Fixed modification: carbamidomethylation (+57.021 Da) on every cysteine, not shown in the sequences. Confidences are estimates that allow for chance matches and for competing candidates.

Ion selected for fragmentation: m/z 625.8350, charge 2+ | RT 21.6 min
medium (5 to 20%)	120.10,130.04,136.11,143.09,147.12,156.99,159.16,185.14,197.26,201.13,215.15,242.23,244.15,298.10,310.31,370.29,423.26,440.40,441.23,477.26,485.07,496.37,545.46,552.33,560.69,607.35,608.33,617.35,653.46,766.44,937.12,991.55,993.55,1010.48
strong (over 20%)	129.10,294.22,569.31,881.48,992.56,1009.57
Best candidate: IKQDLTEEFK
Confidence: confident
Chemical formula: C56H91N13O19
Monoisotopic mass: 1249.6554 Da
Mass error: +0.0 ppm
Intensity explained: 70%
Backbone bonds with an ion: 9 of 9
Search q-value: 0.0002
Protein match: DNA-directed RNA polymerase subunit beta (rpoB, P57146)
Protein positions: 956-965
Precursor neutral mass: 1249.655 Da
Order taken from the database: none
Marked peaks:
120.10	immonium F
129.10	y1-H2O
147.12	y1
242.23	b2
294.22	y2
370.29	b3
423.26	y3
496.37	y8-H2O(2+)
552.33	y4
569.31	y9(2+)
653.46	y5
766.44	y6
881.48	y7
991.55	y8-H2O
992.56	y8-NH3
993.55	y8-NH3+i
1009.57	y8
1010.48	y8+i

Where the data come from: The sample originates from Buchnera aphidicola str. APS (Acyrthosiphon pisum). Conditions of this sample: strain: APS (symbiont of Acyrthosiphon pisum); material: Buchnera cells isolated from pea aphids; host: Acyrthosiphon pisum line LSR1, 4th instar. Proteolysis was carried out with trypsin. The mass spectrometer used for acquisition was Orbitrap Fusion. Fragment tolerance: 0.5 m/z.